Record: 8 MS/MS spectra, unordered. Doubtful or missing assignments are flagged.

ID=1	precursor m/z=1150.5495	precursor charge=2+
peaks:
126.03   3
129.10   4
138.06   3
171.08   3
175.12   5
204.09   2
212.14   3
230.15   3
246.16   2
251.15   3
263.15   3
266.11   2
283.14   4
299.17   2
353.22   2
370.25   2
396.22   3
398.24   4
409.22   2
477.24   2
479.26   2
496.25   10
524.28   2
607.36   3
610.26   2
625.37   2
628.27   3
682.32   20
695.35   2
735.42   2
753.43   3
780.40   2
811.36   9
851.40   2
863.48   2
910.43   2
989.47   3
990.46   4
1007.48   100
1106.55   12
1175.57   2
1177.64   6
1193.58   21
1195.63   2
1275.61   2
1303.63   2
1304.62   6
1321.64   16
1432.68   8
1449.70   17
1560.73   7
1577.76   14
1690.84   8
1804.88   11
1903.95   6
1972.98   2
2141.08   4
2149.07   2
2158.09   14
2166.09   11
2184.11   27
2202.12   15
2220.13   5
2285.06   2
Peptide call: KTS[Phospho]VNLQQQSVPVEGESYAR (high)
Calculated mass: 2299.0846 Da
Species: Exaiptasia diaphana
Fragment matches:
* 175.12 = y1
* 246.16 = y2
* 409.22 = y3
* 496.25 = y4
* 682.32 = y6
* 811.36 = y7
* 910.43 = y8
* 1007.48 = y9
* 1106.55 = y10
* 1193.58 = y11
* 1321.64 = y12
* 1449.70 = y13
* 1577.76 = y14
* 1690.84 = y15
* 1804.88 = y16
* 1903.95 = y17
* 230.15 = b2
* 610.26 = b5
* 851.40 = b7
* 989.47 = y9-18
* 990.46 = y9-17
* 1175.57 = y11-18
* 1303.63 = y12-18
* 1304.62 = y12-17
* 1432.68 = y13-17
* 1560.73 = y14-17
* 1972.98 = y18-98
* 212.14 = b2-18
* 299.17 = b3-98
* 398.24 = b4-98
* 625.37 = b6-98
* 753.43 = b7-98
* 1275.61 = b11-18

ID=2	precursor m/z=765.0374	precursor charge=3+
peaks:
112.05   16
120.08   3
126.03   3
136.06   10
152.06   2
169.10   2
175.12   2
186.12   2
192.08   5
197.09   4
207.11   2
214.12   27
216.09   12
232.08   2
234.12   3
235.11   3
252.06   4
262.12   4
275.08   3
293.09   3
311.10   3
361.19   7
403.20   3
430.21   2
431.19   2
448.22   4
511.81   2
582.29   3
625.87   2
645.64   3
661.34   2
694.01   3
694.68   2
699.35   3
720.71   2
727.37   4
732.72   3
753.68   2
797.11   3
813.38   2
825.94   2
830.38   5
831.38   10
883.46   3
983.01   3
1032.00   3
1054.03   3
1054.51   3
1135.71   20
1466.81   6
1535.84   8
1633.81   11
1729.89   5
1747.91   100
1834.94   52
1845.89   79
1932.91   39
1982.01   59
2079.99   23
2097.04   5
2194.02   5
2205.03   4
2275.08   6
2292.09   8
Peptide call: VNFSPDS[Phospho]SEDIRQPQKPLR (fairly high) / VNFSPDSS[Phospho]EDIRQPQKPLR (very low)
Calculated mass: 2292.0900 Da
Fragment matches (top candidate):
* 175.12 = y1
* 511.81 = y8(2+)
* 1135.71 = y9
* 625.87 = y10(2+)
* 1466.81 = y12
* 1633.81 = y13
* 1845.89 = y15
* 1932.91 = y16
* 2079.99 = y17
* 2194.02 = y18
* 214.12 = b2
* 361.19 = b3
* 448.22 = b4
* 1535.84 = y13-98
* 825.94 = y14-98(2+)
* 1747.91 = y15-98
* 1834.94 = y16-98
* 1982.01 = y17-98
* 197.09 = b2-17
* 430.21 = b4-18
* 431.19 = b4-17
* 186.12 = a2
* 207.11 = int(FS-28)
* 234.12 = int(NF-28)
* 235.11 = int(FS)
* 262.12 = int(NF)
* 120.08 = immonium F

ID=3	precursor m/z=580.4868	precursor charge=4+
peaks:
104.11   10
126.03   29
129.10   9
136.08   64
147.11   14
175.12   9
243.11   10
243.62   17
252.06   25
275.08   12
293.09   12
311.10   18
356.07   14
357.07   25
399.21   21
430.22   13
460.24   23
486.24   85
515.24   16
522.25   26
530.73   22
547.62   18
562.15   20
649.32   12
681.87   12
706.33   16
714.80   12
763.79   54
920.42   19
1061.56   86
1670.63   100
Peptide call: RS[Phospho]PDLSSSRDDDDSGYSSHR (medium) / RSPDLS[Phospho]SSRDDDDSGYSSHR (very low) / RSPDLSS[Phospho]SRDDDDSGYSSHR (very low) / RSPDLSSS[Phospho]RDDDDSGYSSHR (very low)
Species: Exaiptasia diaphana
Fragment matches (top candidate):
* 175.12 = y1
* 399.21 = y3
* 486.24 = y4
* 243.62 = y4(2+)
* 706.33 = y6
* 763.79 = b13(2+)
* 1670.63 = b15
* 714.80 = b13-98(2+)
* 136.08 = immonium Y

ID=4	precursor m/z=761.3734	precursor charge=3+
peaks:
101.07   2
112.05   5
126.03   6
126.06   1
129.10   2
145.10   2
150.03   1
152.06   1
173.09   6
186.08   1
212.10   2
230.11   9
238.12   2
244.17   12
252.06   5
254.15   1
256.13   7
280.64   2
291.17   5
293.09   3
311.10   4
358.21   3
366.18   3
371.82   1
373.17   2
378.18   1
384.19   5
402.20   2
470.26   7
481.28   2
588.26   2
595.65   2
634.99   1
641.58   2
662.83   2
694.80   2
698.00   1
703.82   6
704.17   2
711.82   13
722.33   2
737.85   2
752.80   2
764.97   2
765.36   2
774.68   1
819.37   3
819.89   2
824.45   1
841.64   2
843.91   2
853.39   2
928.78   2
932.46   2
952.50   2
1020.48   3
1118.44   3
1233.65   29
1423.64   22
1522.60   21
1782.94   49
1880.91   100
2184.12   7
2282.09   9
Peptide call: ATTQPPASKS[Phospho]PPSQPKEPEPK (medium) / ATTQPPAS[Phospho]KSPPSQPKEPEPK (very low)
Species: Exaiptasia diaphana
Fragment matches (top candidate):
* 244.17 = y2
* 470.26 = y4
* 824.45 = y7
* 1233.65 = y11
* 843.91 = y15(2+)
* 1880.91 = y17
* 173.09 = b2
* 402.20 = b4
* 129.10 = y1-18
* 1782.94 = y17-98
* 256.13 = b3-18
* 384.19 = b4-18
* 145.10 = a2
* 2282.09 = precursor
* 212.10 = int(TQ-18)
* 230.11 = int(TQ)
* 481.28 = int(PPASK)
* 101.07 = immonium Q

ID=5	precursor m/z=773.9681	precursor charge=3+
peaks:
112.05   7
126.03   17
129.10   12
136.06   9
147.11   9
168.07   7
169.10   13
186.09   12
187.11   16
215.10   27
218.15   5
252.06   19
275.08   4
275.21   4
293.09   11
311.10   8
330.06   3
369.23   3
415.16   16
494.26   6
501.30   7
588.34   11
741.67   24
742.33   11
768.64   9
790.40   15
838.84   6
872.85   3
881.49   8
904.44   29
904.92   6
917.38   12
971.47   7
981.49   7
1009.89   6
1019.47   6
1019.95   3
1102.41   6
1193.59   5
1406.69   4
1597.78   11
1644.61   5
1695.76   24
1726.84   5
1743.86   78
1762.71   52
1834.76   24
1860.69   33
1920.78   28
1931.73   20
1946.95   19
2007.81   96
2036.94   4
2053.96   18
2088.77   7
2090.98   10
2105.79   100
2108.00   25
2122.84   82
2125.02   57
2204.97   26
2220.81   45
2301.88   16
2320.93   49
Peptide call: VDSSASEESRDEHS[Phospho]DDEFAK (medium) / VDSSASEES[Phospho]RDEHSDDEFAK (very low)
Fragment matches (top candidate):
* 147.11 = y1
* 218.15 = y2
* 494.26 = y4
* 1644.61 = y13
* 1860.69 = y15
* 1931.73 = y16
* 1009.89 = y17(2+)
* 2105.79 = y18
* 2220.81 = y19
* 215.10 = b2
* 129.10 = y1-18
* 1762.71 = y15-98
* 917.38 = y16-98(2+)
* 1920.78 = y17-98
* 2007.81 = y18-98
* 2088.77 = y18-17
* 2122.84 = y19-98
* 187.11 = a2

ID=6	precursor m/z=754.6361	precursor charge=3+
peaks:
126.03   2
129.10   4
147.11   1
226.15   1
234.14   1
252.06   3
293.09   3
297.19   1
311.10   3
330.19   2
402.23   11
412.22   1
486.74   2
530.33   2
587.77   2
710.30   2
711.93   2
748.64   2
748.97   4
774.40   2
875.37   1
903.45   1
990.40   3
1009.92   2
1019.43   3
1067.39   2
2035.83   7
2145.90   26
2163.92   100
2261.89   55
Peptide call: KPADSDSSSDSDS[Phospho]EDEKPASK (fairly high) / KPADSDSSSDS[Phospho]DSEDEKPASK (very low)
Calculated mass: 2260.8856 Da
Species: Exaiptasia diaphana
Fragment matches (top candidate):
* 147.11 = y1
* 234.14 = y2
* 402.23 = y4
* 530.33 = y5
* 330.19 = y6(2+)
* 774.40 = y7
* 1067.39 = y20(2+)
* 226.15 = b2
* 297.19 = b3
* 412.22 = b4
* 875.37 = b9
* 990.40 = b10
* 129.10 = y1-18
* 486.74 = y9-98(2+)
* 587.77 = y11-98(2+)
* 2035.83 = y20-98
* 748.64 = precursor-18(3+)
* 748.97 = precursor-17(3+)
* 2261.89 = precursor

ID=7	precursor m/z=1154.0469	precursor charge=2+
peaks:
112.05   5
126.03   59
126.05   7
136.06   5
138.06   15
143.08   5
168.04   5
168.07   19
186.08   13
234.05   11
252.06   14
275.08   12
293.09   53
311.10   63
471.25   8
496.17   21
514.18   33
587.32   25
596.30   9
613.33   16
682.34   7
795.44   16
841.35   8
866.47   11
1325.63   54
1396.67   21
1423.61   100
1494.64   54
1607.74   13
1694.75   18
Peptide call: AASVGNLSIAPENIESS[Phospho]PDLSR (medium) / AASVGNLSIAPENIES[Phospho]SPDLSR (very low)
Species: Exaiptasia diaphana
Fragment matches (top candidate):
* 587.32 = y5
* 841.35 = y7
* 1423.61 = y12
* 1494.64 = y13
* 1607.74 = y14
* 1694.75 = y15
* 143.08 = b2
* 613.33 = b7
* 1325.63 = y12-98
* 1396.67 = y13-98
* 596.30 = b7-17
* 682.34 = b8-18
* 795.44 = b9-18
* 866.47 = b10-18

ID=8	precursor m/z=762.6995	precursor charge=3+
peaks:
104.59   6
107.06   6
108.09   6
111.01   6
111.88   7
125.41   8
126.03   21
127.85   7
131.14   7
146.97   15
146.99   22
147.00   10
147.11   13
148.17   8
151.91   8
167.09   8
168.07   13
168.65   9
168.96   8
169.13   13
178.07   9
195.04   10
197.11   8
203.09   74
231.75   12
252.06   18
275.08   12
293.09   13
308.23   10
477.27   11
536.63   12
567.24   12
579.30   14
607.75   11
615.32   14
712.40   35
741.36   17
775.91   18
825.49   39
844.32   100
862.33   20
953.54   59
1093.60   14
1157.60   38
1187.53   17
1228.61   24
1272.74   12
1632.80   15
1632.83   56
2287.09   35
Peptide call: APGPSS[Phospho]PTSPVAGM[Oxidation]GAIDLHSIK (low) / APGPSSPTS[Phospho]PVAGM[Oxidation]GAIDLHSIK (very low) / APGPS[Phospho]SPTSPVAGM[Oxidation]GAIDLHSIK (very low)
Species: Exaiptasia diaphana
Fragment matches (top candidate):
* 147.11 = y1
* 712.40 = y6
* 825.49 = y7
* 953.54 = y9
* 477.27 = y9(2+)
* 1157.60 = y11
* 579.30 = y11(2+)
* 862.33 = b9
* 1093.60 = y11-64
* 844.32 = b9-18
* 741.36 = precursor-64(3+)

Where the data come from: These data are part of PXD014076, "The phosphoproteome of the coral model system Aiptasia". Material from Exaiptasia diaphana was analysed. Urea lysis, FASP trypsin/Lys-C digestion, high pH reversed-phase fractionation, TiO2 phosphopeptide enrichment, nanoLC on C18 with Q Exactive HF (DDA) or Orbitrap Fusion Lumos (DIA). Peptides were generated by digestion with trypsin. The peak lists were processed by MaxQuant, which moves fragments of known charge to their 1+ m/z.